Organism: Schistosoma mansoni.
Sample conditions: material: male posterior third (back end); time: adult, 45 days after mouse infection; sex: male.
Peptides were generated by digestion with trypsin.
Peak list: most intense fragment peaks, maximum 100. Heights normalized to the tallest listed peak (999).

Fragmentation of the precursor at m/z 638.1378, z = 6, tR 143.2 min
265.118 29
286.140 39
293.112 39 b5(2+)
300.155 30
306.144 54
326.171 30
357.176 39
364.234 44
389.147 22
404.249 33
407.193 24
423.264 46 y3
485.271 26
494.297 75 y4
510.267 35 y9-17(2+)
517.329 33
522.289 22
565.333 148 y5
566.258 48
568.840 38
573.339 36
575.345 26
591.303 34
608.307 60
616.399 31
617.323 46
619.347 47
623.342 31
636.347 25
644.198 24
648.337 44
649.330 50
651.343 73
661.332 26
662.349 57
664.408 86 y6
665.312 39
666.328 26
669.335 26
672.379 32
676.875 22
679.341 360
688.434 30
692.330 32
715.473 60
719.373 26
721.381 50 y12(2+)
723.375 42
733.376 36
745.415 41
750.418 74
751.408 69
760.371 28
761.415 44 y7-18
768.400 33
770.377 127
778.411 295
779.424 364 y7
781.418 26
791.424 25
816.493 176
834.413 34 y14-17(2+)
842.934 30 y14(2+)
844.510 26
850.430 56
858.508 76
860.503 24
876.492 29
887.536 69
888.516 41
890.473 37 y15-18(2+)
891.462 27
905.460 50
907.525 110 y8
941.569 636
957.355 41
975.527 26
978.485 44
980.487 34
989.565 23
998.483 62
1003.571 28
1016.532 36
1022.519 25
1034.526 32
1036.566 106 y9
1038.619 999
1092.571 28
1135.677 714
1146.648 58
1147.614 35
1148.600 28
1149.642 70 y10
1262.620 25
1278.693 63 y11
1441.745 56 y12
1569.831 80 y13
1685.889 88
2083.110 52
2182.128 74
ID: NADM[Oxidation]HEDM[Oxidation]QETAVHTAAAALDKYEIEKDVAAYIK
Confidence: 0.90
Modifications: oxidation on M4 and oxidation on M8 | Elemental formula: C163H255N43O59S2 | Calculated mass: 3822.7717 Da | Precursor mass error: +3.0 ppm | Intensity explained: 19% | Bonds covered: 13 of 33 | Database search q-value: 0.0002 | Protein match: Probable dynein light chain (Q94748) | Protein positions: 10-43 | Measured neutral mass: 3822.783 Da | Order not shown by the fragments: N1-H5, E6-L20, Y32-K34